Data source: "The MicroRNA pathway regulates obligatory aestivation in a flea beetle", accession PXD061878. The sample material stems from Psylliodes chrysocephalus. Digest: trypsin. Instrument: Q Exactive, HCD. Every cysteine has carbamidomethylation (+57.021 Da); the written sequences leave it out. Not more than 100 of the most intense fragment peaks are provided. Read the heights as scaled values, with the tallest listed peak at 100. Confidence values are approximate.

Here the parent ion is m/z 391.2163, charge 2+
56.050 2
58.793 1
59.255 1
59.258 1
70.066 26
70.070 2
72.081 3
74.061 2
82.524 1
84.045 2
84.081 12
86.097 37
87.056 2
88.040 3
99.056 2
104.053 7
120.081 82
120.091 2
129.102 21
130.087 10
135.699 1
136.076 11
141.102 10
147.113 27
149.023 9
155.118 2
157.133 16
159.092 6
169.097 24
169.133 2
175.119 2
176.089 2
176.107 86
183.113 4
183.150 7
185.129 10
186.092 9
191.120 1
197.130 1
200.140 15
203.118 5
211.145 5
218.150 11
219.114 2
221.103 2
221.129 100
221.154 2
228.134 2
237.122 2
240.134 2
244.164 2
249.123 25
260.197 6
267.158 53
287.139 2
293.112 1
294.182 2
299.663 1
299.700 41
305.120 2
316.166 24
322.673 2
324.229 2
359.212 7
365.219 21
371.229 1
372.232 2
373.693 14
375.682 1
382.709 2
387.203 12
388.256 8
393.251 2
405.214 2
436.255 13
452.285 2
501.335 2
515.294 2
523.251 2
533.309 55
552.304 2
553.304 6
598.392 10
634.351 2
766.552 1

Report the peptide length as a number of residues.
7 amino acid residues.

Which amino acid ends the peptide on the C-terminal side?
Lysine, written K.

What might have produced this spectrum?
FTPAFAK
Chance of being right: 99%
Close rivals: none

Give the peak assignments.
| m/z | ion |
|---|---|
| 70.07 | imm(P) |
| 74.06 | imm(T) |
| 84.08 | imm(K-NH3) |
| 120.08 | imm(F) |
| 129.10 | y1-H2O |
| 130.09 | y1-NH3 |
| 141.10 | int(PA-CO) |
| 147.11 | y1 |
| 169.10 | int(PA) |
| 200.14 | y2-H2O |
| 218.15 | y2 |
| 219.11 | int(AF) |
| 221.13 | a2 |
| 249.12 | b2 |
| 267.16 | y5^2 |
| 316.17 | int(PAF) |
| 365.22 | y3 |
| 387.20 | int(PAFA) |
| 436.26 | y4 |
| 533.31 | y5 |
| 634.35 | y6 |

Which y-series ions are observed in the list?
y1, y2, y3, y4, y5 and y6.

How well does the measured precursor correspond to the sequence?
The theoretical m/z is 391.2158, which gives an error of +1.3 ppm.

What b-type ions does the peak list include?
b2.